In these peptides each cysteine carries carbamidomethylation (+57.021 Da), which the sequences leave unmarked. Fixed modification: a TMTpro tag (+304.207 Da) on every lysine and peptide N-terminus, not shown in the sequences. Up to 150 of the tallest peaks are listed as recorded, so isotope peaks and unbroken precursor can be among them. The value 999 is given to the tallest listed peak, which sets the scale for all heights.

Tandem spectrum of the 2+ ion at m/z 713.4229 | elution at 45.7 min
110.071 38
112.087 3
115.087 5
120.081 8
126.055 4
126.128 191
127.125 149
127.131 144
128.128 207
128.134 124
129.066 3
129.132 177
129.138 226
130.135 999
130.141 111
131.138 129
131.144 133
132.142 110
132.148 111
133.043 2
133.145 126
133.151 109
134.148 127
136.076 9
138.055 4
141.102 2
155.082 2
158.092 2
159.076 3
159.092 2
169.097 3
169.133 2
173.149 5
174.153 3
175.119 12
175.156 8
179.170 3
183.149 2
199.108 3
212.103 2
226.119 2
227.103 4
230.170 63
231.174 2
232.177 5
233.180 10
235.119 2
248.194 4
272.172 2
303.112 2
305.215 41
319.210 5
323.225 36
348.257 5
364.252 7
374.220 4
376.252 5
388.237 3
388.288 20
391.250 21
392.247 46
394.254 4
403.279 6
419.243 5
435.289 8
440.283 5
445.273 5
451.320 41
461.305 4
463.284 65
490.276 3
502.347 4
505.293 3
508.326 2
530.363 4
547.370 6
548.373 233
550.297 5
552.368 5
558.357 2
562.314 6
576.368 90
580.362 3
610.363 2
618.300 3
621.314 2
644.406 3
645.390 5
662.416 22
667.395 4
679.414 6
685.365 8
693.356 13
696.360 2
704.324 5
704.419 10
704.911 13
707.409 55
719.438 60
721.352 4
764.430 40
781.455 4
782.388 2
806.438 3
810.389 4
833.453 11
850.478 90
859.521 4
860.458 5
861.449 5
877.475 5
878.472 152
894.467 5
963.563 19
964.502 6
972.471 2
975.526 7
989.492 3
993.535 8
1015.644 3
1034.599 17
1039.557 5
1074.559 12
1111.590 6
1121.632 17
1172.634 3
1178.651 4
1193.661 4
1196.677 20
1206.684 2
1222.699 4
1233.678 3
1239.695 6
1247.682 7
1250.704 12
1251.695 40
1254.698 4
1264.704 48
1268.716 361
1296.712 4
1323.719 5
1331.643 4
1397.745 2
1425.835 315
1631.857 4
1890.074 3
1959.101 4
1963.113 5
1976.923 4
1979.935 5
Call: SAIMGNPK - 99%
PTMs: only the fixed ones | Calculated monoisotopic mass: 1424.8307 Da | Mass error: +0.4 ppm | Matched intensity: 81% | Bond coverage: 7 of 7 | Measured neutral mass: 1424.831 Da | Specificity: one end was not made by the enzyme | Stretches of unproven order: none
Peak labels: 126.13 -> tag reporter | 127.13 -> tag reporter | 127.13 -> tag reporter | 128.13 -> tag reporter | 128.13 -> tag reporter | 129.13 -> tag reporter | 129.14 -> tag reporter | 130.14 -> tag reporter | 130.14 -> tag reporter | 131.14 -> tag reporter | 131.14 -> tag reporter | 132.14 -> tag reporter | 132.15 -> tag reporter | 133.15 -> tag reporter | 133.15 -> tag reporter | 134.15 -> tag reporter | 212.10 -> int. NP | 303.11 -> int. MGN | 305.22 -> whole tag | 364.25 -> a1 | 392.25 -> b1 | 435.29 -> a2 | 445.27 -> b2-H2O | 451.32 -> y1 | 463.28 -> b2 | 530.36 -> y2-H2O | 548.37 -> y2 | 558.36 -> b3-H2O | 576.37 -> b3 | 644.41 -> y3-H2O | 645.39 -> y3-NH3 | 662.42 -> y3 | 679.41 -> a4 | 704.42 -> precursor-H2O²⁺ | 704.91 -> precursor-NH3²⁺ | 707.41 -> b4 | 719.44 -> y4 | 764.43 -> b5 | 833.45 -> y5-NH3 | 850.48 -> y5 | 860.46 -> b6-H2O | 861.45 -> b6-NH3 | 878.47 -> b6 | 963.56 -> y6 | 975.53 -> b7 | 1034.60 -> y7 | 1425.84 -> precursor

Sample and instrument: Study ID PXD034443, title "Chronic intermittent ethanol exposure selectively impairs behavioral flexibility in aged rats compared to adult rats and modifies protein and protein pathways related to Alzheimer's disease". The biological material was derived from Rattus norvegicus. Recorded for this sample: material: hippocampus; time: young adult (8 weeks old at start); tmt mix: ethanol gavage and water gavage rats; fraction: 13. Protein digestion was performed with trypsin. Mass spectrometer: Q Exactive HF.